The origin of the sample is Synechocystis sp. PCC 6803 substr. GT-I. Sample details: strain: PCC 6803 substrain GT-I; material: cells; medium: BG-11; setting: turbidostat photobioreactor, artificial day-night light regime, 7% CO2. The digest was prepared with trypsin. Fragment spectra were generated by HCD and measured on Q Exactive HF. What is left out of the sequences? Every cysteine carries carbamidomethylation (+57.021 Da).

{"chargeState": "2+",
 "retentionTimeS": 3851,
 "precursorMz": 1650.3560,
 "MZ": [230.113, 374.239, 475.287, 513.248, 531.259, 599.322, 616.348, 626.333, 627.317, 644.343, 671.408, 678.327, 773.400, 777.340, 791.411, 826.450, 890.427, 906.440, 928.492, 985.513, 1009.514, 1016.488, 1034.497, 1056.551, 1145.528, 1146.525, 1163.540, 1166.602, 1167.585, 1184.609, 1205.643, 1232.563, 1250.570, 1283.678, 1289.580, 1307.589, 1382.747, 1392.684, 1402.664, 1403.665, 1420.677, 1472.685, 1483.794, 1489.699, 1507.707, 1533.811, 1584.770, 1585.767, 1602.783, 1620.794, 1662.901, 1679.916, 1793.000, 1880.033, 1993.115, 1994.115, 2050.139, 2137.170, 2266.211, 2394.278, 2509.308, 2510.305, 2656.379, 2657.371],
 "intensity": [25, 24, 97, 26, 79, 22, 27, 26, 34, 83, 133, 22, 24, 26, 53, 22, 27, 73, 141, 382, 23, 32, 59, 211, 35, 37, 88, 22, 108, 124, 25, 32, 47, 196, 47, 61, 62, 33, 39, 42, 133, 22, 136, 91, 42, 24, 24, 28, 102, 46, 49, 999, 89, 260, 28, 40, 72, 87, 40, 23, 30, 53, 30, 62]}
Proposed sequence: LGMTQIFDQESGISIPVTVVQAGPCPVTQVK (99%)
Calculated monoisotopic mass: 3298.6941 Da; Precursor mass error: +1.0 ppm; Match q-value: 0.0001; Protein match: Large ribosomal subunit protein uL3 (rplC, P73320); Protein's organism: Synechocystis sp.; Precursor neutral mass: 3298.697 Da
Labelled peaks:
ion	m/z
y3	374.239
y4	475.287
y6	671.408
y8	928.492
y9	985.513
y10	1056.551
y11	1184.609
y12	1283.678
y13	1382.747
y14	1483.794
y16	1679.916
y17	1793.000
y18	1880.033
y19	1993.115
y20	2050.139
y21	2137.170
y22	2266.211
y23	2394.278
y24	2509.308
y25	2656.379
b5	531.259
b6	644.343
b7	791.411
b8	906.440
b9	1034.497
b10	1163.540
b11	1250.570
b12	1307.589
b13	1420.677
b14	1507.707
b15	1620.794
y11-H2O	1166.602
y11-NH3	1167.585
y16-NH3	1662.901
b5-H2O	513.248
b6-H2O	626.333
b6-NH3	627.317
b7-H2O	773.400
b9-H2O	1016.488
b10-H2O	1145.528
b11-H2O	1232.563
b12-H2O	1289.580
b13-H2O	1402.664
b14-H2O	1489.699
b15-H2O	1602.783
a6	616.348
a13	1392.684
internal-TQ	230.113
b10-H2O iso1	1146.525
b13-H2O iso1	1403.665
y19 iso1	1994.115
y24 iso1	2510.305
y25 iso1	2657.371